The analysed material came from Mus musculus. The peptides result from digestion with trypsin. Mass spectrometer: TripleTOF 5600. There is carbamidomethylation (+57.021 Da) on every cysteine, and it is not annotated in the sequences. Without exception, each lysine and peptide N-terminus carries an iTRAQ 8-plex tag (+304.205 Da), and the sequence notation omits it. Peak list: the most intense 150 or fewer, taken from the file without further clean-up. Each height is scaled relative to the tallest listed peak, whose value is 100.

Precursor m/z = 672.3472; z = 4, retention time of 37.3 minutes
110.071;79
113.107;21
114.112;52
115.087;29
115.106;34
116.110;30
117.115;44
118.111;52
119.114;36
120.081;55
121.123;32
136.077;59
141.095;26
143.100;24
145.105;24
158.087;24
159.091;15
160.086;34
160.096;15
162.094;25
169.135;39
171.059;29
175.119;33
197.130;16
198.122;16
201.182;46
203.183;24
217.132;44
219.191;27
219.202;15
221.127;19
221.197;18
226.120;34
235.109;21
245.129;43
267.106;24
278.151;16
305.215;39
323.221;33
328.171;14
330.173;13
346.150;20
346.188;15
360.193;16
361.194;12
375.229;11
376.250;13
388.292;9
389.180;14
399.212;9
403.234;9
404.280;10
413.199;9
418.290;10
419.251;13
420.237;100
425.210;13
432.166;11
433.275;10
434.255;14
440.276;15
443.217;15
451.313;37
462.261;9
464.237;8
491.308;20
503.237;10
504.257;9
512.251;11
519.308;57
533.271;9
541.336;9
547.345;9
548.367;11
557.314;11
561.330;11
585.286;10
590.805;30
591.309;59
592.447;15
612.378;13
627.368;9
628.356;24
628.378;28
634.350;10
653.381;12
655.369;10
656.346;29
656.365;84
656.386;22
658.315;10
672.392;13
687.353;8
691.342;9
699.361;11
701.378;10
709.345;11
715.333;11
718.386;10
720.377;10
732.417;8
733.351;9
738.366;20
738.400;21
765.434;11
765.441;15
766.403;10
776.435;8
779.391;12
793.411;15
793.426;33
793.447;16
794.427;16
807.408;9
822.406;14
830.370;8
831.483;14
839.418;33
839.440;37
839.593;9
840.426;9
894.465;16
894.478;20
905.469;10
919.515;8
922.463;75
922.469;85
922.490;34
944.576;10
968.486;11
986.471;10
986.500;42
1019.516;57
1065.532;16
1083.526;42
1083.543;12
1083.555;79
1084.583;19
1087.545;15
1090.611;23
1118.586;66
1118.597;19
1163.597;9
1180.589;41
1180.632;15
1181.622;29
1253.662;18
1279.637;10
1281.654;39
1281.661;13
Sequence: DVHHEPVYPQPPFTFSELSR
Certainty: very high, 99%
Modified residues: only the fixed ones
Monoisotopic mass: 2685.3494 Da
Mass error: +3.8 ppm
Bond coverage: 16 of 19
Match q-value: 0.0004
Protein match: DNA polymerase alpha subunit B (Pola2, P33611)
Taxon: Mus musculus
Precursor neutral mass: 2685.360 Da
Ions assigned: 420.237 (b1), 922.469 (b5), 656.365 (b3), 110.071 (immonium H), 1118.586 (b7), 591.309 (y5), 136.077 (immonium Y), 519.308 (b2), 1019.516 (b6), 114.112 (reporter ion), 118.111 (reporter ion), 117.115 (reporter ion), 217.132 (internal-PF-28), 245.129 (internal-PF), 986.500 (y8), 1083.526 (b16-17^2), 1180.589 (y10), 169.135 (internal-PV-28), 1281.654 (b8), 119.114 (reporter ion), 115.106 (reporter ion), 226.120 (internal-PQ), 175.119 (y1), 839.418 (y7), 793.426 (b4), 590.805 (y10^2), 116.110 (reporter ion), 628.378 (a3), 267.106 (internal-HE), 235.109 (internal-FS), 113.107 (reporter ion), 491.308 (a2), 738.366 (y6), 1253.662 (a8), 197.130 (internal-PV), 1065.532 (y9-18), 360.193 (internal-PVY), 794.427 (b4 M+1), 198.122 (internal-PQ-28), 793.411 (b11-18^2), 822.406 (y7-17), 389.180 (internal-YPQ), 1083.543 (y9), 765.434 (a4), 375.229 (y3), 699.361 (b15^3), 968.486 (y8-18), 720.377 (y6-18), 503.237 (internal-VHHE), 840.426 (y7 M+1), 533.271 (y9-18^2)